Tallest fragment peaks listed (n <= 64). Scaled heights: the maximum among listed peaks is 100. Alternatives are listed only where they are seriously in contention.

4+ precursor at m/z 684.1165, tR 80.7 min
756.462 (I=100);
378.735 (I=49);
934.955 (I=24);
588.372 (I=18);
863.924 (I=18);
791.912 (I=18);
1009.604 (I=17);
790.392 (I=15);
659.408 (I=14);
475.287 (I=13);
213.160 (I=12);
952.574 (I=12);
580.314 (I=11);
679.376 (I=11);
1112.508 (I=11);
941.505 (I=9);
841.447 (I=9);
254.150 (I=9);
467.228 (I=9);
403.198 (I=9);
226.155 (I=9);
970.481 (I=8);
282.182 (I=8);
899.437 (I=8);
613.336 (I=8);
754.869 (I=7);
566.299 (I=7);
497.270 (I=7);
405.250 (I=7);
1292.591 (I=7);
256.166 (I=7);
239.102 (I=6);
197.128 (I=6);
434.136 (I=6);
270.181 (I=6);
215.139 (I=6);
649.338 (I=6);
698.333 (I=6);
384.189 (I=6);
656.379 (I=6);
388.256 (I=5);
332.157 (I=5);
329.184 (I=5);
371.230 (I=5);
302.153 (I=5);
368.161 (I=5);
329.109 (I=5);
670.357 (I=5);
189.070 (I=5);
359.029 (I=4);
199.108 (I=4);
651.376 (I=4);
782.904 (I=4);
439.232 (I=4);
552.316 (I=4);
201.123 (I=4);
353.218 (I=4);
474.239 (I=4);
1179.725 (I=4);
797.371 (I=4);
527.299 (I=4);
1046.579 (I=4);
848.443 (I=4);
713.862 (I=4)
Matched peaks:
ion	m/z
y(4)	388.256
y(5)	475.287
y(6)	588.372
y(7)	659.408
y(8)	756.462
y(8)^2+	378.735
y(10)	952.574
y(11)	1009.604
b(2)	213.160
b(3)	270.181
b(5)	580.314
b(6)	679.376
b(10)	1112.508
y(4)-NH3	371.230
b(12)-H2O	1292.591
a(5)	552.316
int MG	189.070
int PV	197.128
int PT	199.108
int IS	201.123
int TI	215.139
int GPV	254.150
int PAI	282.182
int IMG	302.153
int AISG	329.184
int GYF	368.161
int TIMG	403.198
int SGC[Propionamide]D	434.136
int VGYF	467.228
int PAISGA	497.270
int PTIMGI	613.336
Interpretation: IVGYFVSGC[Propionamide]DPTIMGIGPVPAISGALK
Estimated confidence: almost certain, 99%
Mods: propionamide on C9 | Calculated monoisotopic mass: 2732.4281 Da | Precursor error: +3.2 ppm | Matched intensity: 62% | Backbone bonds with an ion: 12 of 26 | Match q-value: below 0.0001 | Precursor neutral mass: 2732.437 Da

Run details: The analysed material came from Bos taurus. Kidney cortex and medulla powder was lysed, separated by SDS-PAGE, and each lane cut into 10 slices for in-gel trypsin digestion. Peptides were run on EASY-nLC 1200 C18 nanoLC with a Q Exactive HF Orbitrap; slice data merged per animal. Experimental condition: strain: German Holstein; material: kidney cortex and medulla; medium: total mixed ration, 15% crude protein. For digestion, trypsin was used. The instrument was Q Exactive HF.